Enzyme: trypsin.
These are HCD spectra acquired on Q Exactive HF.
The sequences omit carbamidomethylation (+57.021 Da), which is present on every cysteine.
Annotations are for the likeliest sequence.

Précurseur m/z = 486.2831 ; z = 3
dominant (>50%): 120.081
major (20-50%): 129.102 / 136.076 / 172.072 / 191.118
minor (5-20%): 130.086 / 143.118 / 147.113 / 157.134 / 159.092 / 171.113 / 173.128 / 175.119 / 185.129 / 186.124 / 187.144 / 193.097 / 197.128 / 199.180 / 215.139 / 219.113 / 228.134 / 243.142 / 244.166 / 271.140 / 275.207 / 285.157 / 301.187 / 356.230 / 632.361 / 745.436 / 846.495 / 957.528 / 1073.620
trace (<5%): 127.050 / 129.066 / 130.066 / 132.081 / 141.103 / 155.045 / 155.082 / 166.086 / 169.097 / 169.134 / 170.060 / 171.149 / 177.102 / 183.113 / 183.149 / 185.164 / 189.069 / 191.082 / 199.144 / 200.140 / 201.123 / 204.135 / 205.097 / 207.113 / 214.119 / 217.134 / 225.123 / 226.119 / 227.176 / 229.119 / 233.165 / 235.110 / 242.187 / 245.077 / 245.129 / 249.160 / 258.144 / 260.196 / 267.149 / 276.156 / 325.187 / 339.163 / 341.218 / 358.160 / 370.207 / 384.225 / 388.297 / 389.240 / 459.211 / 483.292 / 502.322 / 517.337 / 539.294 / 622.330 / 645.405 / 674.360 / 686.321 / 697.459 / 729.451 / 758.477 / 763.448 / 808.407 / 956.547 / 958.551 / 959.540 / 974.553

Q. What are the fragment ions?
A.
- y1-H2O, 129.102
- y1-NH3, 130.086
- a2, 143.118
- y1, 147.113
- b2, 171.113
- y2, 275.207
- b3, 285.157
- a4, 356.230
- b4, 384.225
- b5, 483.292
- y4, 517.337
- y5, 632.361
- y7, 846.495
- y8-H2O, 956.547
- y8-NH3, 957.528
- y8, 974.553
- y9, 1073.620

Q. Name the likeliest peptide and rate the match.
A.
* IGNVVQTLDELKK (almost certain)

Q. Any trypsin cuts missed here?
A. 1, located after K12.

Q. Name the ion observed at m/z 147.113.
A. m/z 147.113 = y1; the last residue (K), charge 1+.

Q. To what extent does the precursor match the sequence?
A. Referenced to the computed m/z of 486.2838, the error is -1.5 ppm.

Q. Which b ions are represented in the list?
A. b2, b3, b4 and b5.